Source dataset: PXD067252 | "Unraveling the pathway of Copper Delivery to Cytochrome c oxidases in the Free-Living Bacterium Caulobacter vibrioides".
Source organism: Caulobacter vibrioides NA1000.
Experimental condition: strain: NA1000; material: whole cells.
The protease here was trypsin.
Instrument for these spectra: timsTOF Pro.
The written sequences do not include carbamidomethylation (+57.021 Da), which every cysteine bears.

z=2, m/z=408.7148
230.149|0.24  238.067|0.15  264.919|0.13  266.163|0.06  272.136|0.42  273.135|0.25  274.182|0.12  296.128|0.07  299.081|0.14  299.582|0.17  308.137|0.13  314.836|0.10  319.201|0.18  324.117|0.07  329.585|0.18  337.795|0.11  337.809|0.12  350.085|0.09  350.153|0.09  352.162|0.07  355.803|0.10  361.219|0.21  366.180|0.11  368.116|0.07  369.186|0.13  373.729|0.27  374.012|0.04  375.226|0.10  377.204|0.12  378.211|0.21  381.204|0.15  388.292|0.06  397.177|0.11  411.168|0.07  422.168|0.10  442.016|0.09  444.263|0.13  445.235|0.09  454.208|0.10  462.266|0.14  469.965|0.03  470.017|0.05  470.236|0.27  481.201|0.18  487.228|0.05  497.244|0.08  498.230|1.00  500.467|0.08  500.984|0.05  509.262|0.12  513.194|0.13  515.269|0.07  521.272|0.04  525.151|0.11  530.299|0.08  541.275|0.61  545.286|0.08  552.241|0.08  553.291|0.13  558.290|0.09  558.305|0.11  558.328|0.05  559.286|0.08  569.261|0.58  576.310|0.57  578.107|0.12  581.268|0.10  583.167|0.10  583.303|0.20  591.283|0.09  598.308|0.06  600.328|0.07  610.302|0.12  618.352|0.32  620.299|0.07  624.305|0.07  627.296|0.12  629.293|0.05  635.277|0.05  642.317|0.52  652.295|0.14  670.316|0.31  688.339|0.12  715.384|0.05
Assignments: 319.201 y3 +ATK | 545.286 y5 +PE | 272.136 b2 +RD | 369.186 b3 +P | 498.230 b4 +E | 569.261 b5 +A | 670.316 b6 +T | 230.149 y2-H2O | 642.317 y6-H2O | 352.162 b3-NH3 | 481.201 b4-NH3 | 552.241 b5-NH3 | 652.295 b6-H2O | 470.236 a4 | 541.275 a5
Assignment: RDPEATK
Probability correct: 90%
Molecular formula: C33H57N11O13 | Monoisotopic mass: 815.4137 Da | Error: +1.6 ppm | Matched intensity: 38% | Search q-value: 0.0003 | Protein match: Uncharacterized protein (CCNA_00111, A0A0H3C3T1) | Residues: 205-211 | Species: Caulobacter vibrioides